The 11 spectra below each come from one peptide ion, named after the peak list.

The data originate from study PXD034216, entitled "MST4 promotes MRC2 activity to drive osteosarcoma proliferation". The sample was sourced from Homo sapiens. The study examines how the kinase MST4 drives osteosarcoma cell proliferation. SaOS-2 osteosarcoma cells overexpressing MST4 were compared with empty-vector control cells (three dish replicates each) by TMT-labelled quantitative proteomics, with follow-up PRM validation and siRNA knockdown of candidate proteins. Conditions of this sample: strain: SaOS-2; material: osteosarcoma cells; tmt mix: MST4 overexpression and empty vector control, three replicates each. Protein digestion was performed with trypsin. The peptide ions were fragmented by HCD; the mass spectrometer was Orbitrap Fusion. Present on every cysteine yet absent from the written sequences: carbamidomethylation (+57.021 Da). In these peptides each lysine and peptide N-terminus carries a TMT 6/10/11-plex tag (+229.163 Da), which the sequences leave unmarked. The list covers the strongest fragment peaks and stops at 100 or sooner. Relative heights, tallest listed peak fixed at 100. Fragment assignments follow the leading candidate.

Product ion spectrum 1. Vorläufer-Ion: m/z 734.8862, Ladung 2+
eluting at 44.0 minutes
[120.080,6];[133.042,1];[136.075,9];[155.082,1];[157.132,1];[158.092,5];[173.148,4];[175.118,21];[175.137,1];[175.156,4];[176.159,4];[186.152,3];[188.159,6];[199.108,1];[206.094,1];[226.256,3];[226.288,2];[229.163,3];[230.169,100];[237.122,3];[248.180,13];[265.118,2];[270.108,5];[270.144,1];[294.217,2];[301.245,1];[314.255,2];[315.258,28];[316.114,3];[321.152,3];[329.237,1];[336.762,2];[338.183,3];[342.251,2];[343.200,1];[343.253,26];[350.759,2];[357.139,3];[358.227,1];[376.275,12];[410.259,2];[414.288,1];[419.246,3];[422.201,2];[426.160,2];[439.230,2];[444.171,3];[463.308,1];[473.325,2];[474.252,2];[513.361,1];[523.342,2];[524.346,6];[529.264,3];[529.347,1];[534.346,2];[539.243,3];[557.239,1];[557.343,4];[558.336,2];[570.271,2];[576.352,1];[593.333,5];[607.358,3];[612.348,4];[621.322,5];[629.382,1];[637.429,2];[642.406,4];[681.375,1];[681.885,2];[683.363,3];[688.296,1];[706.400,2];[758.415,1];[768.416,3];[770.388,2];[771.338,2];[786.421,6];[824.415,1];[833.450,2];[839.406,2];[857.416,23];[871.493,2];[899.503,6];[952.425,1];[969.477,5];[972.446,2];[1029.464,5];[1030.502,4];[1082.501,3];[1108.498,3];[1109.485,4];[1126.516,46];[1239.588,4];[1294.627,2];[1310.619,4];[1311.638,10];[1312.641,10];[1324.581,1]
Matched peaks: 136.075 [imm(Y)], 158.092 [y1-NH3], 175.118 [y1], 230.169 [cleaved tag], 270.108 [int PGD], 315.258 [a1], 321.152 [y2-NH3], 338.183 [y2], 343.253 [b1], 357.139 [int PGDS], 422.201 [y3-NH3], 439.230 [y3], 444.171 [int PGDSS], 570.271 [y4], 612.348 [b4], 681.375 [b5-H2O], 683.363 [y5], 768.416 [b6-H2O], 770.388 [y6], 786.421 [b6], 839.406 [y7-H2O], 857.416 [y7], 899.503 [b7], 972.446 [y8], 1029.464 [y9], 1108.498 [y10-H2O], 1109.485 [y10-NH3], 1126.516 [y10]
First choice: LPGDSSLMTYR
Match probability: 99%
Organism: Homo sapiens
Precursor neutral mass: 1467.758 Da
Order taken from the database: none

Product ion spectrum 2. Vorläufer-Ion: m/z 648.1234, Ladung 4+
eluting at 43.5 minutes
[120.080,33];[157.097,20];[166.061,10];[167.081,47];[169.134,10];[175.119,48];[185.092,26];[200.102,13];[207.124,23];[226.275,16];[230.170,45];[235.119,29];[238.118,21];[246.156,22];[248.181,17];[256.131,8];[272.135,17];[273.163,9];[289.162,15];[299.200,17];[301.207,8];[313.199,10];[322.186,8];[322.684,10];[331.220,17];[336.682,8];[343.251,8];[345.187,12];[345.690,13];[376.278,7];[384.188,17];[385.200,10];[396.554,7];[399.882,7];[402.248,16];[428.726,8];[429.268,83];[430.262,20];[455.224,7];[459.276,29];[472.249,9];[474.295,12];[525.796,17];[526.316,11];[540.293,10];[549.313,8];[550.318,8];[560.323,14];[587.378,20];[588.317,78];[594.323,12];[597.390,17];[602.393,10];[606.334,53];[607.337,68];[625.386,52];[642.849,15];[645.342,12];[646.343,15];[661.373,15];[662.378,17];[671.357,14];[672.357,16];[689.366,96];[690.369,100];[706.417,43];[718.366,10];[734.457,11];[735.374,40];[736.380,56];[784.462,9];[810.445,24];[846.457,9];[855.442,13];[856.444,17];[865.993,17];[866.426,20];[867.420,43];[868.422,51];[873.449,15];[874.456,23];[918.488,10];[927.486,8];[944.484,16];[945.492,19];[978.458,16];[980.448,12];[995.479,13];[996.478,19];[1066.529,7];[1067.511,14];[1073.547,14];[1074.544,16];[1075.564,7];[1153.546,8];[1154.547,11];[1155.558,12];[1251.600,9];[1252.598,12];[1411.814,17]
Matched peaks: 120.080 [imm(F)], 175.119 [y1], 230.170 [cleaved tag], 246.156 [y2], 301.207 [b1], 429.268 [b2], 455.224 [y4-NH3], 472.249 [y4], 526.316 [b3], 540.293 [b8²⁺], 597.390 [a4], 625.386 [b4], 706.417 [y10²⁺], 784.462 [y12²⁺], 810.445 [y7], 865.993 [y13²⁺], 1411.814 [y10]
First choice: AQPVPHYGVPFKPQIPEAR
Match probability: 99%
Organism: Homo sapiens
Precursor neutral mass: 2588.464 Da
Order taken from the database: P5-H6, P10-K12, P13-I15, P16-E17

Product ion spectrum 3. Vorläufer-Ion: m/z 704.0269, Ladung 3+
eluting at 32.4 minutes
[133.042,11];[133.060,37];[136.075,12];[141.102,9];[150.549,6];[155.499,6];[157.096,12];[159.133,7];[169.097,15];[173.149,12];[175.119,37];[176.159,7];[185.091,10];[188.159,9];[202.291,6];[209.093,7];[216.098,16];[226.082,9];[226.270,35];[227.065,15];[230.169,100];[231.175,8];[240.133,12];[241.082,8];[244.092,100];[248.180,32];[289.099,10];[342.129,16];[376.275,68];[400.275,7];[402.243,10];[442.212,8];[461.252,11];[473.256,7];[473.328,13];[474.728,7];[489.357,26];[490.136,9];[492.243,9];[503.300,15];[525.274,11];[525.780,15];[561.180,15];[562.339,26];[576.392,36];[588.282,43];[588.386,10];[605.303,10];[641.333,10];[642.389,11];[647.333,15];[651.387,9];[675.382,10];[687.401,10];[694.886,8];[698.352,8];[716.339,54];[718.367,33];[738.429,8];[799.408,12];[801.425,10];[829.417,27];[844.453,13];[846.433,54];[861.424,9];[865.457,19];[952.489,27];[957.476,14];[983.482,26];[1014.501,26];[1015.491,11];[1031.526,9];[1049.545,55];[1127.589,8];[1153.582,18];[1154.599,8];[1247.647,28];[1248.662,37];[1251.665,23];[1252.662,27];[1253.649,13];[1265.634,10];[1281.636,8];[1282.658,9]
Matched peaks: 133.042 [imm(C(cam))], 175.119 [y1], 230.169 [cleaved tag], 231.175 [cleaved tag isotope], 473.256 [b2], 492.243 [y8²⁺], 588.282 [b3], 641.333 [y11²⁺], 647.333 [y5], 698.352 [p-NH3³⁺], 716.339 [b4], 718.367 [y6], 801.425 [a5], 829.417 [b5], 846.433 [y7], 957.476 [b6], 983.482 [y8], 1014.501 [b7], 1127.589 [b8], 1153.582 [y10], 1281.636 [y11]
First choice: NEDQIQGLHQACQLAR
Match probability: 99%
Organism: Homo sapiens
Precursor neutral mass: 2109.059 Da
Order taken from the database: N1-E2, C12-A15

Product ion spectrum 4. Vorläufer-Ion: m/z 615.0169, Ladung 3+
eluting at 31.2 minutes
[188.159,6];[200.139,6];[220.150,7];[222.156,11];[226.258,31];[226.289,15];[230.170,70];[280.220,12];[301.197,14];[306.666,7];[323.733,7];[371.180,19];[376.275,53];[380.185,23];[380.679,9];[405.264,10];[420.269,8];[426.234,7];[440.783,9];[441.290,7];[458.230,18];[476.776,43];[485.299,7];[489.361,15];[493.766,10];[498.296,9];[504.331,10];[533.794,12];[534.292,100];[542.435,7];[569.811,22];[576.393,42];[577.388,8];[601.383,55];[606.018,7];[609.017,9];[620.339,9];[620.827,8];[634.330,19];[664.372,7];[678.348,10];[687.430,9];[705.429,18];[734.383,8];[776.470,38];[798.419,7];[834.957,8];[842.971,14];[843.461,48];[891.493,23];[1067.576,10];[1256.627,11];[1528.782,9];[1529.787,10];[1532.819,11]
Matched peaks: 230.170 [cleaved tag], 376.275 [y1], 476.776 [b4²⁺], 489.361 [y2], 534.292 [b5²⁺], 569.811 [b6²⁺], 576.393 [y3], 609.017 [p-H2O³⁺], 634.330 [b7²⁺], 687.430 [y4-H2O], 705.429 [y4], 734.383 [b9²⁺], 776.470 [y5], 891.493 [y6], 1067.576 [b5], 1256.627 [y9]
First choice: KSYDDAESLK
Match probability: 99%
Organism: Homo sapiens
Precursor neutral mass: 1842.029 Da
Order taken from the database: S2-D4

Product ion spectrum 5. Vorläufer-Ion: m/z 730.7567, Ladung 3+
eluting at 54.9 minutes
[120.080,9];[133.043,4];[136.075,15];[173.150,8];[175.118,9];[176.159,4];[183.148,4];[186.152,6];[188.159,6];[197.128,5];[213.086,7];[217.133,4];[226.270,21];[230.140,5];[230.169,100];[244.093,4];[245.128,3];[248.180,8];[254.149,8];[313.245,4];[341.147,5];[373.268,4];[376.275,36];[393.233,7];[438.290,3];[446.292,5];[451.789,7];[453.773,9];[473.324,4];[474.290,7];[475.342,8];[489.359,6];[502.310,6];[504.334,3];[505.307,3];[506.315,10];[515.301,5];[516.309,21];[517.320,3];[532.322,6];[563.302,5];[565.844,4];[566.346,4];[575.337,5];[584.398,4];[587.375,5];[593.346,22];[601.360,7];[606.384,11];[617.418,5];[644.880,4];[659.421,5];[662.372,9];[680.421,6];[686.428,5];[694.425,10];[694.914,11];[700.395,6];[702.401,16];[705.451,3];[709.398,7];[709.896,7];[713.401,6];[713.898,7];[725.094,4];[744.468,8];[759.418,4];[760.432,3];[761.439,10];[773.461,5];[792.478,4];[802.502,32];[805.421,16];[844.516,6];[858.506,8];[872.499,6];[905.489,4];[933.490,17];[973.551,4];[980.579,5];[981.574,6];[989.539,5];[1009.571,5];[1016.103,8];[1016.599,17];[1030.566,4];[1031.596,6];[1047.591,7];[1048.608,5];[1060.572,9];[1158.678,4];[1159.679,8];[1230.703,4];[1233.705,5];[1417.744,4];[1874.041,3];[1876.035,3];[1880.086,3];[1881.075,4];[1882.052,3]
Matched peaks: 120.080 [imm(F)], 175.118 [y1], 230.169 [cleaved tag], 451.789 [b4²⁺], 515.301 [y4-NH3], 516.309 [b5²⁺], 532.322 [y4], 565.844 [b6²⁺], 566.346 [b6²⁺ isotope], 601.360 [b7²⁺], 644.880 [b8²⁺], 700.395 [b9-H2O²⁺], 709.398 [b9²⁺], 709.896 [b9²⁺ isotope], 773.461 [y6], 989.539 [y8], 1060.572 [y9], 1417.744 [y12]
First choice: KSVEEVASEIQPFLR
Match probability: 90%
Organism: Homo sapiens
Precursor neutral mass: 2189.248 Da
Order taken from the database: K1-V3, I10-Q11, P12-L14

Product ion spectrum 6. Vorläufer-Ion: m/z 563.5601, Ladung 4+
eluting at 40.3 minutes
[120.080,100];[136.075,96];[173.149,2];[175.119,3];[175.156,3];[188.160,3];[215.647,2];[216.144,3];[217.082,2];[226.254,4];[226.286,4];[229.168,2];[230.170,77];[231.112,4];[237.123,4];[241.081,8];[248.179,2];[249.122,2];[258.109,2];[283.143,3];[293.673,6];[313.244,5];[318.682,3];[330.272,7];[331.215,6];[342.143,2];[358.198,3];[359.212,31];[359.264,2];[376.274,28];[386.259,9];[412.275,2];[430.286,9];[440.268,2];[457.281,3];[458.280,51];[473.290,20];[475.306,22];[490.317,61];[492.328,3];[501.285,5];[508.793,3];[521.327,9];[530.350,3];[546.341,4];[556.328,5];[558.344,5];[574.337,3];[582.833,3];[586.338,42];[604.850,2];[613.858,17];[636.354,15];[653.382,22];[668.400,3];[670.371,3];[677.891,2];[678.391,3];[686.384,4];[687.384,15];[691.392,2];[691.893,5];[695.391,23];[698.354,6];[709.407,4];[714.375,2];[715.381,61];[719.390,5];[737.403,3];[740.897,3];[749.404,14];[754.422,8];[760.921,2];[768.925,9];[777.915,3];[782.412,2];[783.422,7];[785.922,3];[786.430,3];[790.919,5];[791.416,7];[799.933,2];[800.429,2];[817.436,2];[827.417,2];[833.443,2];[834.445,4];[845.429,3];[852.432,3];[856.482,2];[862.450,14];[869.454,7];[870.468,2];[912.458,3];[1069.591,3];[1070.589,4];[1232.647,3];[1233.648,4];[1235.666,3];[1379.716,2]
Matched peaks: 120.080 [imm(F)], 136.075 [imm(Y)], 217.082 [int DT], 230.170 [cleaved tag], 258.109 [int QE], 318.682 [y3-NH3²⁺], 331.215 [a1], 359.212 [b1], 376.274 [y1], 430.286 [a2], 440.268 [b2-H2O], 458.280 [b2], 473.290 [y2-NH3], 490.317 [y2], 521.327 [int YK], 556.328 [int KDT-H2O], 558.344 [a3], 574.337 [int KDT], 586.338 [b3], 604.850 [y6-H2O²⁺], 613.858 [y6²⁺], 636.354 [y3-NH3], 653.382 [y3], 686.384 [y7-H2O²⁺], 687.384 [a4], 691.893 [b7²⁺], 695.391 [y7²⁺], 698.354 [b4-NH3], 715.381 [b4], 737.403 [y4-NH3], 749.404 [b8²⁺], 754.422 [y4], 768.925 [y8²⁺], 783.422 [int FYKD], 790.919 [b9-H2O²⁺], 791.416 [b9-NH3²⁺], 799.933 [b9²⁺], 800.429 [b9²⁺ isotope], 833.443 [y9²⁺], 845.429 [b5-NH3], 852.432 [y5-NH3], 862.450 [b5], 869.454 [y5]
First choice: EVQEFYKDTYNK
Match probability: 99%
Organism: Homo sapiens
Precursor neutral mass: 2250.211 Da
Order taken from the database: none

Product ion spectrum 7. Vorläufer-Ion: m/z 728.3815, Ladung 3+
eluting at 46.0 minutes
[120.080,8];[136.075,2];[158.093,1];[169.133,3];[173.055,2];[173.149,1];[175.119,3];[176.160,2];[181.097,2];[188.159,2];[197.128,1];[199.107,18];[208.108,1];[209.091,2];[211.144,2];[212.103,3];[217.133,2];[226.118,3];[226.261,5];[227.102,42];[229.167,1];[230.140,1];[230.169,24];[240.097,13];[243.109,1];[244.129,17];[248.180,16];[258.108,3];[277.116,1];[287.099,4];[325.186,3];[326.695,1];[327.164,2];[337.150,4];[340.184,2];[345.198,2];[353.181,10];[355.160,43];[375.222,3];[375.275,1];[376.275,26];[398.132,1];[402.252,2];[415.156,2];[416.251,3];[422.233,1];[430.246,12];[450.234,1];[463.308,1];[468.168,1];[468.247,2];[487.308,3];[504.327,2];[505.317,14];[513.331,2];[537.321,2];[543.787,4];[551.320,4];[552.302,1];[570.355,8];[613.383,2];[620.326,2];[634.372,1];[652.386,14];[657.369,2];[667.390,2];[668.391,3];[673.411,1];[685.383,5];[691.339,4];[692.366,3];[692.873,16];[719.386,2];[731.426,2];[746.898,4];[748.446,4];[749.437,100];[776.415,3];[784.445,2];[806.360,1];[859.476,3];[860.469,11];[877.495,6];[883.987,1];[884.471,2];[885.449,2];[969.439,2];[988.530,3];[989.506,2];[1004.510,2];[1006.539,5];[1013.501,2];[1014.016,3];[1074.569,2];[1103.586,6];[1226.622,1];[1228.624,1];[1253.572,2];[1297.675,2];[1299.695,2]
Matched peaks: 120.080 [imm(F)], 136.075 [imm(Y)], 158.093 [y1-NH3], 175.119 [y1], 230.169 [cleaved tag], 345.198 [b1], 416.251 [b3²⁺], 551.320 [b6²⁺], 691.339 [y5], 746.898 [b9²⁺], 806.360 [y6], 969.439 [y7], 1253.572 [y10]
First choice: DKEVGNLYDMFHTR
Match probability: 90%
Organism: Homo sapiens
Precursor neutral mass: 2182.123 Da
Order taken from the database: K2-E3, G5-N6, M10-T13

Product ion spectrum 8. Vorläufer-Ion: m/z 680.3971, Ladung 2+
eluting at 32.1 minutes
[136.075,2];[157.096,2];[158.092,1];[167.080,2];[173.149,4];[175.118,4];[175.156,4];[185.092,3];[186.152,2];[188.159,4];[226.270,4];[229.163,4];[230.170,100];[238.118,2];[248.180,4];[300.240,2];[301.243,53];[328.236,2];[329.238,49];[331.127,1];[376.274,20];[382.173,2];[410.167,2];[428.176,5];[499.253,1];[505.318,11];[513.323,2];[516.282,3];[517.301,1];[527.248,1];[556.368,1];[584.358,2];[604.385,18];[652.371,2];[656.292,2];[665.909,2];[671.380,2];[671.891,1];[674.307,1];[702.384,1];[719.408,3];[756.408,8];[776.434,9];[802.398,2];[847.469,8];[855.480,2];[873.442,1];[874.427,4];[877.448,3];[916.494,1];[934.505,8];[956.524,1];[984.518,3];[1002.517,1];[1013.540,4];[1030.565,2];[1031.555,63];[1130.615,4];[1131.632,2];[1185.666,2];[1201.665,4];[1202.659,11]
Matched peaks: 157.096 [int PS-CO], 167.080 [int PS-H2O], 185.092 [int PS], 230.170 [cleaved tag], 301.243 [a1], 329.238 [b1], 331.127 [int SAGD], 376.274 [y1], 428.176 [int PSAGD], 505.318 [y2], 513.323 [b3], 516.282 [y8²⁺], 527.248 [int PSAGDV], 556.368 [a4], 584.358 [b4], 604.385 [y3], 702.384 [y4-NH3], 719.408 [y4], 756.408 [b6], 776.434 [y5], 847.469 [y6], 855.480 [b7], 916.494 [y7-H2O], 934.505 [y7], 956.524 [a8], 984.518 [b8], 1013.540 [y8-H2O], 1031.555 [y8]
First choice: VPSAGDVEK
Match probability: 99%
Organism: Homo sapiens
Precursor neutral mass: 1358.780 Da
Order taken from the database: none

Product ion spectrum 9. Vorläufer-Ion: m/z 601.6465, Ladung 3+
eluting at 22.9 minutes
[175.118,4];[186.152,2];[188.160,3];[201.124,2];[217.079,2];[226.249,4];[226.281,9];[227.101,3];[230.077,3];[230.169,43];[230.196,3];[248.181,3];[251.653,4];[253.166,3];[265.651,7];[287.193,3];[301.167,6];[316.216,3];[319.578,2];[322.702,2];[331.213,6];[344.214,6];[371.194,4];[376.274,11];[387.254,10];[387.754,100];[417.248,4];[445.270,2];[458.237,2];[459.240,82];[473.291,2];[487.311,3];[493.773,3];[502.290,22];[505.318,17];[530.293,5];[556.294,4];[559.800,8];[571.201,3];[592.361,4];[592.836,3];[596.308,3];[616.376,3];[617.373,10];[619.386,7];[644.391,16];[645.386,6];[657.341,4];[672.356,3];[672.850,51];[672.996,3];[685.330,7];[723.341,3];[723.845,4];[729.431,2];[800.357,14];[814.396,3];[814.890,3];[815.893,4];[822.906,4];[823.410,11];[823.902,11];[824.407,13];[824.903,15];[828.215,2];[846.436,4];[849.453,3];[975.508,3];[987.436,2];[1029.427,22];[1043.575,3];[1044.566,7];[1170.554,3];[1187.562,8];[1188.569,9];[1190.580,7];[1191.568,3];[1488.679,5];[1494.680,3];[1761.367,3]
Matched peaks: 227.101 [int PE], 230.077 [int DN], 230.169 [cleaved tag], 253.166 [y2²⁺], 287.193 [b1], 316.216 [a2], 322.702 [y3-NH3²⁺], 331.213 [y3²⁺], 344.214 [b2], 376.274 [y1], 387.754 [y4²⁺], 445.270 [y5²⁺], 459.240 [b3], 487.311 [y2-H2O], 493.773 [y6-NH3²⁺], 502.290 [y6²⁺], 505.318 [y2], 556.294 [b4], 559.800 [y7²⁺], 571.201 [int PEDND], 644.391 [y3-NH3], 657.341 [a5], 672.850 [y9²⁺], 685.330 [b5], 800.357 [b6], 1029.427 [b8]
First choice: GGDPEDNDIREK
Match probability: 99%
Organism: Homo sapiens
Precursor neutral mass: 1801.918 Da
Order taken from the database: none

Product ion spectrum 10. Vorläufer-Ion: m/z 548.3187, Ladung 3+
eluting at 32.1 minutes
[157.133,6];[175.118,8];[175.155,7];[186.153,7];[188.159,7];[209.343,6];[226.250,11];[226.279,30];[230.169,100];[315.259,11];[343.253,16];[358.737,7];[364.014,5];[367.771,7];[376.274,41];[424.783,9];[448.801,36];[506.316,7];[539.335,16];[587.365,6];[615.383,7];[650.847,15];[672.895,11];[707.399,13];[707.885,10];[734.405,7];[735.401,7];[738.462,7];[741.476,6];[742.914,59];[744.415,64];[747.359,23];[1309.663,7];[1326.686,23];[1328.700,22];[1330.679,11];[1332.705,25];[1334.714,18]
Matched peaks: 230.169 [cleaved tag], 315.259 [a1], 343.253 [b1], 376.274 [y1], 448.801 [y3²⁺], 506.316 [y4²⁺], 539.335 [y2], 650.847 [y6²⁺], 747.359 [b4]
First choice: LCEDKYK
Match probability: 99%
Organism: Homo sapiens
Precursor neutral mass: 1641.934 Da
Order taken from the database: C2-E3

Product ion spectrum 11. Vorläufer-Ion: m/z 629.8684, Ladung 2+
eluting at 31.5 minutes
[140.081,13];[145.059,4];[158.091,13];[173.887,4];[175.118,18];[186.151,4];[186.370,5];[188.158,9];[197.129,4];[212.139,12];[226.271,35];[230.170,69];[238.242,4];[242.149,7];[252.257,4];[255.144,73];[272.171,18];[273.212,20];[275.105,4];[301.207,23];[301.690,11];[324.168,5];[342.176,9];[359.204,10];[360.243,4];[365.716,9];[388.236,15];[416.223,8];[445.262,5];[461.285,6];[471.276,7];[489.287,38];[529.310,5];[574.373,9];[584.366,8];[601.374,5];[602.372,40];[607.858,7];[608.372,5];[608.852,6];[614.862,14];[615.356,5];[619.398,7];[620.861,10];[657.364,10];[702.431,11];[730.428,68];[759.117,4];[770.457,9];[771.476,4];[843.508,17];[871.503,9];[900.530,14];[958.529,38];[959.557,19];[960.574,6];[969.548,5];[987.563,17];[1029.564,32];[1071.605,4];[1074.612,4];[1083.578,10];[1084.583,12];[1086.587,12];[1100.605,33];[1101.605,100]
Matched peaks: 145.059 [int GS], 158.091 [y1-NH3], 175.118 [y1], 230.170 [cleaved tag], 242.149 [int LQ], 255.144 [y2-NH3], 272.171 [y2], 273.212 [a1], 301.207 [b1], 342.176 [y3-NH3], 359.204 [y3], 360.243 [a2], 388.236 [b2], 416.223 [y4], 461.285 [a3], 471.276 [b3-H2O], 489.287 [b3], 529.310 [y5], 574.373 [a4], 584.366 [b4-H2O], 602.372 [b4], 620.861 [p-H2O²⁺], 657.364 [y6], 702.431 [a5], 730.428 [b5], 770.457 [y7], 843.508 [b6], 871.503 [y8], 900.530 [b7], 958.529 [y9], 969.548 [b8-H2O], 987.563 [b8]
First choice: ASTLQLGSPR
Match probability: 99%
Organism: Homo sapiens
Precursor neutral mass: 1257.722 Da
Order taken from the database: none